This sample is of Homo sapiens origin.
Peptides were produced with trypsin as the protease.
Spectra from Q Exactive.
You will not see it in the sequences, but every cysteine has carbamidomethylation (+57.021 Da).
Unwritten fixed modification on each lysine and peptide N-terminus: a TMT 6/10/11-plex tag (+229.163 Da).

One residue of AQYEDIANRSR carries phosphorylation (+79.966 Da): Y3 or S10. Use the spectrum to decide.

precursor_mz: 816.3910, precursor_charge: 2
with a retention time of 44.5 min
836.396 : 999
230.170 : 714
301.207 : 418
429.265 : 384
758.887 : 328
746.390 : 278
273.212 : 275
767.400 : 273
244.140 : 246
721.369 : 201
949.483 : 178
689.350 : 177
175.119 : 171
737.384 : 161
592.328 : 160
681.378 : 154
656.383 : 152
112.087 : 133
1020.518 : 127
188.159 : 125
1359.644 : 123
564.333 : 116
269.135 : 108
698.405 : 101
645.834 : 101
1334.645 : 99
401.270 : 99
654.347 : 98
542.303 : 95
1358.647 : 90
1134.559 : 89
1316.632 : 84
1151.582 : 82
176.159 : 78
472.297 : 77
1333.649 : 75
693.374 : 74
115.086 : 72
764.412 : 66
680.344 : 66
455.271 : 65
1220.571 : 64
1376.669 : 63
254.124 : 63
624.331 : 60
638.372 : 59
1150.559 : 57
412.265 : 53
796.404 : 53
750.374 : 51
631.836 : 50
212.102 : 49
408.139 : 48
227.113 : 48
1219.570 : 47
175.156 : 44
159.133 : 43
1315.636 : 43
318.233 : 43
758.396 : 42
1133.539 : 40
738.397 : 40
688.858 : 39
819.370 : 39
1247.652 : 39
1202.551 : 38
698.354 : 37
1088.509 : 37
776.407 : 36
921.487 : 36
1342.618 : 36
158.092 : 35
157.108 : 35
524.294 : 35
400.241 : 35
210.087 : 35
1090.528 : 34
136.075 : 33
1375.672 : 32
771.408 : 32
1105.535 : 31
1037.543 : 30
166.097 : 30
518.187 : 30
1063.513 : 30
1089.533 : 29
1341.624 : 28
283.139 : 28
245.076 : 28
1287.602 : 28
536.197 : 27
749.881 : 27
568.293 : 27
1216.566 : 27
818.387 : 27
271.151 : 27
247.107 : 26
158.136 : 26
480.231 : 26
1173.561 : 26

The residue carrying it is S10: AQYEDIANRS[Phospho]R. b4 at 721.369, b5 at 836.396 and b6 at 949.483 will fit S10 but will not fit Y3.

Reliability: very high
Fragment annotation: 836.396 (b5) | 230.170 (cleaved tag) | 301.207 (b1) | 429.265 (b2) | 273.212 (a1) | 767.400 (parent-H3PO4 2+) | 244.140 (y2-H3PO4) | 721.369 (b4) | 949.483 (b6) | 175.119 (y1) | 592.328 (b3) | 112.087 (immonium R-NH3) | 1020.518 (b7) | 564.333 (a3) | 698.405 (y6-H3PO4) | 645.834 (b9 2+) | 401.270 (a2) | 1134.559 (b8) | 693.374 (a4) | 680.344 (b10-H3PO4 2+) | 455.271 (internal IANR) | 408.139 (internal YED) | 819.370 (b5-NH3) | 921.487 (a6) | 158.092 (y1-NH3) | 157.108 (y1-H2O) | 400.241 (y3-H3PO4) | 136.075 (immonium Y) | 1105.535 (y9-H3PO4) | 245.076 (internal ED) | 536.197 (internal QYED) | 818.387 (b5-H2O) | 271.151 (internal NR)